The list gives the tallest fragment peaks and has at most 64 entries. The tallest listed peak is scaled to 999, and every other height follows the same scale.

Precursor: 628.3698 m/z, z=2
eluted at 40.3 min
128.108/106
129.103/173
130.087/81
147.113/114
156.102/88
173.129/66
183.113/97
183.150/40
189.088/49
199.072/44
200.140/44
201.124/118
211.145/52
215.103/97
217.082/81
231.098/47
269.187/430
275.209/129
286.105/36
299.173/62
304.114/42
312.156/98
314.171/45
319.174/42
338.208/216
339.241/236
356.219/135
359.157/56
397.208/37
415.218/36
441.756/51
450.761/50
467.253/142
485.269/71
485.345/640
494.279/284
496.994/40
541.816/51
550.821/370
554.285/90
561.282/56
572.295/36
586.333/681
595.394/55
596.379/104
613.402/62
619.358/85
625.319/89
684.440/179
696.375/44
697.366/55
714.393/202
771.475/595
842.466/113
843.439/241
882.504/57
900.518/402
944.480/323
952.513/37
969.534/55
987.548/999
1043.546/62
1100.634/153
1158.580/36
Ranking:
* [Acetyl]-LLSESAQPLKK 99%
PTMs: acetylation on the N-terminus
Elemental formula: C56H98N14O18
Mass error: +5.3 ppm
Intensity explained: 73%
Bonds covered: 9 of 10
Species: Homo sapiens
Precursor neutral mass: 1254.725 Da
Residues whose order the peaks leave open: P8-L9
Annotation:
147.113 → y1
275.209 → y2
485.345 → y4
613.402 → y5
684.440 → y6
771.475 → y7
900.518 → y8
450.761 → y8++
987.548 → y9
494.279 → y9++
1100.634 → y10
550.821 → y10++
156.102 → b1
269.187 → b2
356.219 → b3
572.295 → b5
129.103 → y1-H2O
130.087 → y1-NH3
596.379 → y5-NH3
882.504 → y8-H2O
441.756 → y8-H2O++
969.534 → y9-H2O
541.816 → y10-H2O++
338.208 → b3-H2O
467.253 → b4-H2O
554.285 → b5-H2O
625.319 → b6-H2O
128.108 → a1
619.358 → prec-H2O++
173.129 → internal LS-CO
183.113 → internal LS-H2O
183.150 → internal PL-CO
189.088 → internal SE-CO
199.072 → internal SE-H2O
201.124 → internal LS
211.145 → internal PL
217.082 → internal SE
286.105 → internal SES-H2O
304.114 → internal SES
339.241 → internal PLK

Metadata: This one is from Homo sapiens. Proteolytic enzyme: trypsin. How were the ions fragmented? By HCD.